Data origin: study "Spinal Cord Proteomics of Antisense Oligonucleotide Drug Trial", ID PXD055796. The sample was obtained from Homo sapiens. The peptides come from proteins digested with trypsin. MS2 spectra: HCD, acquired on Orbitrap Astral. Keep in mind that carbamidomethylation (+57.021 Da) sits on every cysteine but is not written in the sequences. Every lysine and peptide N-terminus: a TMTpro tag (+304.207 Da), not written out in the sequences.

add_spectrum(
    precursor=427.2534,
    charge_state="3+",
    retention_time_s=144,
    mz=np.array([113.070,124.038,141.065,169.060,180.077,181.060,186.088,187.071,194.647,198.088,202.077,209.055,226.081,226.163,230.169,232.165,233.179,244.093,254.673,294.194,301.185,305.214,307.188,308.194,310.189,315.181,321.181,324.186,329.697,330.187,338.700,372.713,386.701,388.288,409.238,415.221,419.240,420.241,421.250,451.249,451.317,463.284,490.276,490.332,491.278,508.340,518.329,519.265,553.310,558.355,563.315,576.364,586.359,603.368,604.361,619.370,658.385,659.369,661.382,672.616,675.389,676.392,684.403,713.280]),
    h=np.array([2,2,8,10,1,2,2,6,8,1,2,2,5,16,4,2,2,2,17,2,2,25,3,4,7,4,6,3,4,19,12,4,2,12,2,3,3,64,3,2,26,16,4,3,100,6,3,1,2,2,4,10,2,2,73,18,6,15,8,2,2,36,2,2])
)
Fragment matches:
* 141.065 = internal GE(-h2o)-CO
* 169.060 = internal GE(-h2o)
* 226.081 = internal GE(-h2o)G
* 226.163 = y1 2+
* 254.673 = y2 2+
* 301.185 = y3-H2O 2+
* 305.214 = cleaved tag
* 310.189 = y3 2+
* 329.697 = y4-H2O 2+
* 330.187 = y4-NH3 2+
* 338.700 = y4 2+
* 420.241 = b1
* 421.250 = precursor-H2O 3+
* 451.317 = y1
* 463.284 = a2
* 490.332 = y2-H2O
* 491.278 = b2
* 508.340 = y2
* 576.364 = a3
* 604.361 = b3
* 619.370 = y3
* 658.385 = y4-H2O
* 659.369 = y4-NH3
* 661.382 = b4
* 676.392 = y4
Rank 1: DAIGE(-h2o)GK [90%]
Modifications: dehydration on E5 | Mass error: -3.5 ppm | Intensity explained: 82% | Bonds covered: 6 of 6 | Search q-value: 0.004 | Protein match: Myelin-oligodendrocyte glycoprotein (MOG, Q16653) | Location: 103-109 | Protein's organism: Homo sapiens | Neutral mass: 1278.738 Da | Order taken from the database: none